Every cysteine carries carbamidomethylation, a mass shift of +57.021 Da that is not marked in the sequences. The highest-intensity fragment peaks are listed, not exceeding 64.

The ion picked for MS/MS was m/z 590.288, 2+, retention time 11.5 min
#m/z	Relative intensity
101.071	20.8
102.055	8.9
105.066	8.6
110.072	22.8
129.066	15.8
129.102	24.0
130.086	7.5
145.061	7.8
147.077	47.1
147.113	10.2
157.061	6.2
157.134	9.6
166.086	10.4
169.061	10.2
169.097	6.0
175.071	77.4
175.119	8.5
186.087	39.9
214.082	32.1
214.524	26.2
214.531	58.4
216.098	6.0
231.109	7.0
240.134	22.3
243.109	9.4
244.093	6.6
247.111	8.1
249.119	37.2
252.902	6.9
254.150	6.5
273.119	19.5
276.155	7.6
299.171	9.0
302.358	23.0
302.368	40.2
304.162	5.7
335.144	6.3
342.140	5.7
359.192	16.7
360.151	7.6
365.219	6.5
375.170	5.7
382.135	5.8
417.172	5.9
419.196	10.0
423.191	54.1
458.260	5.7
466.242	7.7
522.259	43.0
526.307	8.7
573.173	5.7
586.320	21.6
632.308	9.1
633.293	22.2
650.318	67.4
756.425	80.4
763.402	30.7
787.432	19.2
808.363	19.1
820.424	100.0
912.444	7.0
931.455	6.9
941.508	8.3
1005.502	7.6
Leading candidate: SSGQGIQVM[Oxidation]EK 0.99
PTMs: oxidation on M9; Molecular formula: C47H82N14O19S; Calculated monoisotopic mass: 1178.5601 Da; Share of listed intensity explained: 66%; Bond coverage: 8 of 10; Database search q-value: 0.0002; Measured neutral mass: 1178.561 Da; Specificity: one end was not made by the enzyme; Residues the ladder does not order: G3-Q4
What each peak is:
101.071 → imm. Q
102.055 → imm. E
129.102 → y_1-H2O
130.086 → y_1-NH3
145.061 → int(SG)
147.077 → a_2
147.113 → y_1
157.061 → b_2-H2O
175.071 → b_2
186.087 → int(GQ)
214.082 → b_3-H2O
243.109 → int(GQG)
247.111 → int(VM[Oxidation])
273.119 → int(SGQ)
276.155 → y_2
299.171 → int(QGI)
342.140 → b_4-H2O
359.192 → y_3-CH4SO
360.151 → b_4
375.170 → int(QVM[Oxidation])
417.172 → b_5
423.191 → y_3
458.260 → y_4-CH4SO
522.259 → y_4
586.320 → y_5-CH4SO
632.308 → y_5-H2O
633.293 → y_5-NH3
650.318 → y_5
756.425 → y_7-CH4SO
763.402 → y_6
820.424 → y_7
931.455 → y_8-NH3
941.508 → y_9-CH4SO
1005.502 → y_9

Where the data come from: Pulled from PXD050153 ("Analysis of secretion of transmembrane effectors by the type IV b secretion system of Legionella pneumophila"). The sample is from Legionella pneumophila. The protein sample was treated with trypsin for digestion. The instrument was Q Exactive, and the fragmentation method was HCD.